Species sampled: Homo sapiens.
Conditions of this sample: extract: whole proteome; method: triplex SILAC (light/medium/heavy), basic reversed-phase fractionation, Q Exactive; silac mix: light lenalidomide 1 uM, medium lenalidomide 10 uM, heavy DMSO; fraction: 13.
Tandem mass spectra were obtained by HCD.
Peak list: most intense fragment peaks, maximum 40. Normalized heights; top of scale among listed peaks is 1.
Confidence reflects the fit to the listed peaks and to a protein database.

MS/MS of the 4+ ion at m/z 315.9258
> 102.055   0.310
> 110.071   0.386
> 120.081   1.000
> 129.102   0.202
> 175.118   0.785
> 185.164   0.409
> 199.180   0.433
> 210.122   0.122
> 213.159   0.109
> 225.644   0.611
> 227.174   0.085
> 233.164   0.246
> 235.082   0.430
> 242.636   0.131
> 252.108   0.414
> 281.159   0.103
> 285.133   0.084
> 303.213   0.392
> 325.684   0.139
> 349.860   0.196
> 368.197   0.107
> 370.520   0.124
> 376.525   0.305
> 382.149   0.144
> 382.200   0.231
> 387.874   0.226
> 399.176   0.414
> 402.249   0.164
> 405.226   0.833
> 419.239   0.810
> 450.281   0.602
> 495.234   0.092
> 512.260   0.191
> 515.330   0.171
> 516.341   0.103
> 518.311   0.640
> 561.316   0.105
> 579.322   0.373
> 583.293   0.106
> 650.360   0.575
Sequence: VNHFIAEFKR
Match confidence: 99%
PTMs: none
Precursor mass error: -2.7 ppm
Intensity explained: 54%
Cleavages seen: 7 of 9
Observed mass: 1259.674 Da
Order taken from the database: H3-I5
Assignments: 102.055: immonium E | 110.071: immonium H | 120.081: immonium F | 175.118: y1 | 225.644: y3++ | 252.108: internal NH | 281.159: y4-H2O++ | 285.133: internal HF | 303.213: y2 | 325.684: y5++ | 349.860: y8+++ | 387.874: y9+++ | 399.176: internal NHF | 450.281: y3 | 512.260: internal NHFI | 561.316: y4-H2O | 579.322: y4 | 650.360: y5